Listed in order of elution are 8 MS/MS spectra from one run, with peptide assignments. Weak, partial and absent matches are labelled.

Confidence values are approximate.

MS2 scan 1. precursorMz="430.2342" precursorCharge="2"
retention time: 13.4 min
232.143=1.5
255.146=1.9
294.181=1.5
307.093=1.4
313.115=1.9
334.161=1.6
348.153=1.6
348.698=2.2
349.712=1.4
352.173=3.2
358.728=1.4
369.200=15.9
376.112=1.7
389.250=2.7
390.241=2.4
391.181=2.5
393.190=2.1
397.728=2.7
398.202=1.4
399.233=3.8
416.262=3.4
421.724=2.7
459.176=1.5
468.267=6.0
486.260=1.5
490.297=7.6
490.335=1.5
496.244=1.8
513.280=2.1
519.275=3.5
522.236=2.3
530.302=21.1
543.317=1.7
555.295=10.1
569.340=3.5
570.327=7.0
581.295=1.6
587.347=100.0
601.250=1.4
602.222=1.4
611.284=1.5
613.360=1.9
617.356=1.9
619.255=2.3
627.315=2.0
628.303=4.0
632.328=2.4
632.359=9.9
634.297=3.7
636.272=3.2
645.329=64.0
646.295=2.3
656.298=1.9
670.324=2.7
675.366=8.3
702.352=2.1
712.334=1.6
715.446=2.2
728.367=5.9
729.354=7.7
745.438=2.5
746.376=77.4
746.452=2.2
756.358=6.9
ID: LTDNQLR - very high, 98%
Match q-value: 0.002 | Order not fixed by the main ion series: Q5-R7
Peak assignments: y(3) 416.262, y(4) 530.302, y(5) 645.329, y(6) 746.376, y(3)-NH3 399.233, y(4)-NH3 513.280, y(5)-H2O 627.315, y(5)-NH3 628.303, y(6)-H2O 728.367, y(6)-NH3 729.354, parent-NH3 2+ 421.724

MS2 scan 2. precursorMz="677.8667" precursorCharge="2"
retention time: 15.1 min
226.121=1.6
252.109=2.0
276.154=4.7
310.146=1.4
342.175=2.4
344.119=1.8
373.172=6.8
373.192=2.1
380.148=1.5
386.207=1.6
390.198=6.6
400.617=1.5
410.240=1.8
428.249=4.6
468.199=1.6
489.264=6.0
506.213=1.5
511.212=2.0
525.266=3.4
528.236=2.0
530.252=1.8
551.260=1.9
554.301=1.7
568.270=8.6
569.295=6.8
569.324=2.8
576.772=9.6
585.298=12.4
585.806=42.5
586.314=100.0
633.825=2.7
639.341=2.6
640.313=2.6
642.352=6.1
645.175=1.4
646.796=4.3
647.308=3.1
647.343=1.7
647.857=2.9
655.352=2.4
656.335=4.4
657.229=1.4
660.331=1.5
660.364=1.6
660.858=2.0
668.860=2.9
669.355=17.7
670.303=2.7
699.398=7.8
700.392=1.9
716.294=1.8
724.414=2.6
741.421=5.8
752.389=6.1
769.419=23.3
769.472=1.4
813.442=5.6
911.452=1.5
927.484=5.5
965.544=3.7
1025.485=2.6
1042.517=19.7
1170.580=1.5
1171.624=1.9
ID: ALKDNNIPVNEK - very high, 99%
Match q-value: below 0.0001 | Order not fixed by the main ion series: E11-K12
Peak assignments: y(2) 276.154, y(3) 390.198, y(4) 489.264, y(5) 586.314, y(6) 699.398, y(7) 813.442, y(8) 927.484, y(9) 1042.517, y(10) 2+ 585.806, y(11) 2+ 642.352, b(4) 428.249, b(6) 656.335, b(7) 769.419, b(9) 965.544, y(3)-NH3 373.172, y(5)-NH3 569.295, y(9)-NH3 1025.485, b(4)-H2O 410.240, b(5)-NH3 525.266, b(7)-NH3 752.389, a(7) 741.421, parent-H2O 2+ 668.860, parent-NH3 2+ 669.355, internal-NNI 342.175, internal-DNN 344.119

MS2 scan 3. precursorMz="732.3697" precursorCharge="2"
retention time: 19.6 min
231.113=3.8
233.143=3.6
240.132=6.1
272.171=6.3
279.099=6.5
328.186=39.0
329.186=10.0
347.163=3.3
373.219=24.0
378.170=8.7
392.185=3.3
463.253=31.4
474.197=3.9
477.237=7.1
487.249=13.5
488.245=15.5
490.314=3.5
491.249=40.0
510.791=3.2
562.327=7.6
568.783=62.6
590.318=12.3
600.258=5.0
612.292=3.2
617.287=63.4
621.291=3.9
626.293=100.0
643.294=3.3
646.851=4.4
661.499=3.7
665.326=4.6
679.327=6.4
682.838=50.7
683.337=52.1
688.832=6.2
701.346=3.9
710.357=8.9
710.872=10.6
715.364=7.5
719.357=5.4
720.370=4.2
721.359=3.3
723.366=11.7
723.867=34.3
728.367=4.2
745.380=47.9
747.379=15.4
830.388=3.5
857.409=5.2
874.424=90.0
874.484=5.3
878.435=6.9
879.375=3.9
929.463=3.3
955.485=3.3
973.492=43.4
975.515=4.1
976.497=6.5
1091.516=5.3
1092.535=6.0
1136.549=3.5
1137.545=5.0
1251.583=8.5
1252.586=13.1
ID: VLDYIEKDESPR - low, 40%; alternatively VLDYIEKEDSPR - very low, 35%
The order of two neighbouring residues is in doubt.
Peak assignments (best match): y(2) 272.171, y(4) 488.245, y(8) 973.492, y(8) 2+ 487.249, y(9) 1136.549, y(9) 2+ 568.783, y(10) 1251.583, y(10) 2+ 626.293, y(11) 2+ 682.838, b(3) 328.186, b(4) 491.249, b(8) 976.497, y(8)-H2O 955.485, y(10)-H2O 2+ 617.287, b(6)-H2O 715.364, a(4) 463.253, parent-H2O 2+ 723.366, internal-DY 279.099, y(11) 2+ isotope 683.337, y(10) isotope 1252.586

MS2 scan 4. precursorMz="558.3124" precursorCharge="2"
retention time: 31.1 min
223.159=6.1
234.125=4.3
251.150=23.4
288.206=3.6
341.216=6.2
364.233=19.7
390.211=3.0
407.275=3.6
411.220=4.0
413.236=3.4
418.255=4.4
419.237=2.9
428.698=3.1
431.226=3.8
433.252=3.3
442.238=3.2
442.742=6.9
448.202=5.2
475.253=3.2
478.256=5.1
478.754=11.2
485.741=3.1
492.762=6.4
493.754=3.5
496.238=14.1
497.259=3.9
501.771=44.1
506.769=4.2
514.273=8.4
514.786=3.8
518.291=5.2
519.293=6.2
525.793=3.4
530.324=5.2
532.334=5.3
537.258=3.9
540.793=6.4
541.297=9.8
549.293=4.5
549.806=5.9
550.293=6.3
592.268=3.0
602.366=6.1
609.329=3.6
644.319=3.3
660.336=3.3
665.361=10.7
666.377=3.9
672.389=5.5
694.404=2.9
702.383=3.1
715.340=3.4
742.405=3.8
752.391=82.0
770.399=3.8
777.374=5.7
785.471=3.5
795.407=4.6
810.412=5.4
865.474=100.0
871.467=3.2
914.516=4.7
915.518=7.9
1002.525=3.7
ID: LHLSFTEIR - very high, 99%
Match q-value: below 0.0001 | Order not fixed by the main ion series: T6-E7, I8-R9
Peak assignments: y(2) 288.206, y(4) 518.291, y(5) 665.361, y(6) 752.391, y(7) 865.474, y(8) 1002.525, y(8) 2+ 501.771, b(2) 251.150, b(3) 364.233, y(8)-H2O 2+ 492.762, b(4)-H2O 433.252, b(7)-H2O 810.412, a(2) 223.159, parent-NH3 2+ 549.806

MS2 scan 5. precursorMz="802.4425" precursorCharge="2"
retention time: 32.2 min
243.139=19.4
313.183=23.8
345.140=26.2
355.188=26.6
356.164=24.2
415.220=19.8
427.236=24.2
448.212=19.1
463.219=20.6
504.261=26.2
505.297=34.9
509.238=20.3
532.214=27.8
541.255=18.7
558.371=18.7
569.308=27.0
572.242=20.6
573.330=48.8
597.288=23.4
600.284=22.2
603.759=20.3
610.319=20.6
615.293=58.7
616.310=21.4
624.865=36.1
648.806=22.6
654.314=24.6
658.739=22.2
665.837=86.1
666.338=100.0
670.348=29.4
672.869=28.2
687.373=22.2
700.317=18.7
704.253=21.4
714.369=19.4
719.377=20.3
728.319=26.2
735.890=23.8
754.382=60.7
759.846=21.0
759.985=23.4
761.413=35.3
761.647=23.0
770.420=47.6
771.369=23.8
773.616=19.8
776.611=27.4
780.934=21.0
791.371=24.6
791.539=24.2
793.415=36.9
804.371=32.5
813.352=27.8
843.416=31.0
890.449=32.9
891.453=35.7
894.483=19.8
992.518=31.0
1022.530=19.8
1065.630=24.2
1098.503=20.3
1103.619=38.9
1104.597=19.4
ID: RDATPNVVLNTLYK - low, 60%
Peak assignments: b(7) 754.382, b(8) 2+ 427.236

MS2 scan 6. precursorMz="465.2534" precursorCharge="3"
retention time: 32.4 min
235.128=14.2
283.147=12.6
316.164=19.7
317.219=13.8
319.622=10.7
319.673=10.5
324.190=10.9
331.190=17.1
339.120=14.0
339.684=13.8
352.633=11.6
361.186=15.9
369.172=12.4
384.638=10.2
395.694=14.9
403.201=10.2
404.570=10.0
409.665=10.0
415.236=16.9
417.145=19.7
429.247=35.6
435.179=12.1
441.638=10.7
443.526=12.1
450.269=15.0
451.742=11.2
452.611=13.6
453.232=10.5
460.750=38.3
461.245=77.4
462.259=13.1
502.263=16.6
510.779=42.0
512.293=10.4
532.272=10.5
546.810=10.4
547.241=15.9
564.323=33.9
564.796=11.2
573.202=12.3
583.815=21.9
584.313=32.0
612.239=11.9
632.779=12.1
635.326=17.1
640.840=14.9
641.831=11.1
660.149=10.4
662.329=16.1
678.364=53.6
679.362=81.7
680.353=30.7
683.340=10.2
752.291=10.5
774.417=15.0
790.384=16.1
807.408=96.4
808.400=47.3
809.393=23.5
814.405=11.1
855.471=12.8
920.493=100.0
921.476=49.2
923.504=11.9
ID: LNFVLENNFKR - high, 90%
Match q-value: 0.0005 | Order not fixed by the main ion series: F3-V4, N8-R11
Peak assignments: y(4) 564.323, y(5) 678.364, y(5) 2+ 339.684, y(6) 807.408, y(7) 920.493, y(7) 2+ 460.750, y(9) 2+ 583.815, y(10) 2+ 640.840, y(6)-NH3 790.384, y(6)-NH3 2+ 395.694, y(7)-H2O 2+ 451.742, internal-NFV 361.186

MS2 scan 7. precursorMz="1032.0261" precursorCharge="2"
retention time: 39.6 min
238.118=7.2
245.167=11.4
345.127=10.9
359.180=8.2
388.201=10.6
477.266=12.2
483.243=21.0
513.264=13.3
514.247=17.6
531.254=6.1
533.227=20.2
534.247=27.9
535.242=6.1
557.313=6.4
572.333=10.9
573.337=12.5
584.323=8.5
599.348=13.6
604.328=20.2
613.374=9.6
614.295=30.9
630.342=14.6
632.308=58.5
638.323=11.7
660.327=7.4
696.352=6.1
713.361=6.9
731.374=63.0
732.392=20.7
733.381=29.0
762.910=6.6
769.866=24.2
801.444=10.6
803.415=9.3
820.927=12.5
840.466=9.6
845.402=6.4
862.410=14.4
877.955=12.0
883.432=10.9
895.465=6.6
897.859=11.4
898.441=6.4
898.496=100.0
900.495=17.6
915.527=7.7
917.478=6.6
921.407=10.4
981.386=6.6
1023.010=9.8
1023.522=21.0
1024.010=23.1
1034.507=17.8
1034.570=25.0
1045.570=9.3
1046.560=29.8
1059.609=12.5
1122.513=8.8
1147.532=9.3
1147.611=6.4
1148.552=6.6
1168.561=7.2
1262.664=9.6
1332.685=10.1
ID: ATTMQVVADTFPAGTLSGAPK - high, 90%
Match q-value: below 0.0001 | Order not fixed by the main ion series: A1-T3, M4-V6, A8-T10, A13-T15, L16-K21
Peak assignments: y(6) 572.333, y(9) 801.444, y(10) 898.496, y(11) 1045.570, y(14) 1332.685, y(18) 2+ 895.465, b(6) 632.308, b(7) 731.374, y(17)-H2O 2+ 820.927, b(6)-H2O 614.295, b(7)-H2O 713.361, b(11)-H2O 1147.532, parent-H2O 2+ 1023.010, parent-NH3 2+ 1023.522

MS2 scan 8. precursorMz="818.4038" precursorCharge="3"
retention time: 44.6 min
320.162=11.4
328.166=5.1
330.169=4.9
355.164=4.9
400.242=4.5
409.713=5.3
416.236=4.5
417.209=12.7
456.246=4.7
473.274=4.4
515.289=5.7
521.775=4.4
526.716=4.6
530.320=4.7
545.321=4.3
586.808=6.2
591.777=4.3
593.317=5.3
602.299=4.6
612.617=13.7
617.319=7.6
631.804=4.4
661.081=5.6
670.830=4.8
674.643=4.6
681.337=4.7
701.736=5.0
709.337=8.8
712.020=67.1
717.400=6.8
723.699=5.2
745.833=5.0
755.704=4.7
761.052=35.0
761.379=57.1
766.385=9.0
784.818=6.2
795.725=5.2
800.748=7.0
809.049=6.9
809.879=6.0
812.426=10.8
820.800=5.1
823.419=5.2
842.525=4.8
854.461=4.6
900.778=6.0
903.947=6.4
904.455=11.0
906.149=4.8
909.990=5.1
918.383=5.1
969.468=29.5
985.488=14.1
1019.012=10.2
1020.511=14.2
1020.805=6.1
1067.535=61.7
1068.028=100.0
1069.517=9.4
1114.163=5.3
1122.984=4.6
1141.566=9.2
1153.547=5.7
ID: TAFPVMYLLHGAYGHFSDWLK - high, 90%
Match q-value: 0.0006 | Order not fixed by the main ion series: T1-F3, Y7-L9, H10-G14, H15-K21
Peak assignments: y(12) 2+ 709.337, y(15) 2+ 903.947, y(16) 2+ 969.468, y(17) 2+ 1019.012, y(18) 2+ 1067.535, y(18) 3+ 712.020, b(3) 320.162, b(4) 417.209, b(14) 2+ 761.379, y(11)-H2O 2+ 631.804, internal-PVM 328.166, internal-PVMYLL 717.400, y(15) 2+ isotope 904.455, y(18) 2+ isotope 1068.028

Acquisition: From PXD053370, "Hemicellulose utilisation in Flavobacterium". This one is from Flavobacterium sp. F52. Sample conditions: material: whole cells; medium: minimal A medium with glucose. Proteolysis was carried out with trypsin. Data acquired on Orbitrap Fusion.